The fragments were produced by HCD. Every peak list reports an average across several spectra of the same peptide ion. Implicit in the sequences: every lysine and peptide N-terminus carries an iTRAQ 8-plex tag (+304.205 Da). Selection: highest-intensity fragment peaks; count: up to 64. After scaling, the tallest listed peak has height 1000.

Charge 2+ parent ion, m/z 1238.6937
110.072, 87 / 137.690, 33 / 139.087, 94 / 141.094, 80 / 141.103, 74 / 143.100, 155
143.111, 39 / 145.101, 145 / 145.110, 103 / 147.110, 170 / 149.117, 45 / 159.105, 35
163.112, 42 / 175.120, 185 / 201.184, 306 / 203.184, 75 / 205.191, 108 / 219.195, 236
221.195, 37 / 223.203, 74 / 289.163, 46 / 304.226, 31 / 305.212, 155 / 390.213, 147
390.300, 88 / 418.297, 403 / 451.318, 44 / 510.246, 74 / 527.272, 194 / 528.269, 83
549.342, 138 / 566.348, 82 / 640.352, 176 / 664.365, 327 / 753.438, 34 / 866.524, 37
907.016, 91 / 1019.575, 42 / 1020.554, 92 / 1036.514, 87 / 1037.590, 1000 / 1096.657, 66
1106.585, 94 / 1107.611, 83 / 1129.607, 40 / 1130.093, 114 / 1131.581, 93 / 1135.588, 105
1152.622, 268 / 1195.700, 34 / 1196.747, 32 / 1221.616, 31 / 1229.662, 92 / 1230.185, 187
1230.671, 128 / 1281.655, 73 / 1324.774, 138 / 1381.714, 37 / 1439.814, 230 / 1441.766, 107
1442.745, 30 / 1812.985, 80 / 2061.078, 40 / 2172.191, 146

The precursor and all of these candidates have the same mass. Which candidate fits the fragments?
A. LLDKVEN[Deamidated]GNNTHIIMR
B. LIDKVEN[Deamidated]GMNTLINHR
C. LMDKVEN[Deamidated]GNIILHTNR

Candidate C.

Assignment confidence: confident, 99%
Peak identities:
y9: 1037.590
b1: 418.297
b3: 664.365
y10: 1152.622
b7: 1439.814
y4: 527.272
parent-NH3^2+: 1230.185
y1: 175.120
y5: 640.352
intact tag: 305.212
y3: 390.213
b2: 549.342
b6: 1324.774
parent-NH3^2+ 13C: 1230.671
y10-NH3: 1135.588
y9-NH3: 1020.554
y13^2+: 907.016
a1: 390.300
imm H: 110.072
y4 13C: 528.269
y4-NH3: 510.246
y11: 1281.655
b4: 1096.657
y2: 289.163
y9-H2O: 1019.575
y7: 866.524
y6: 753.438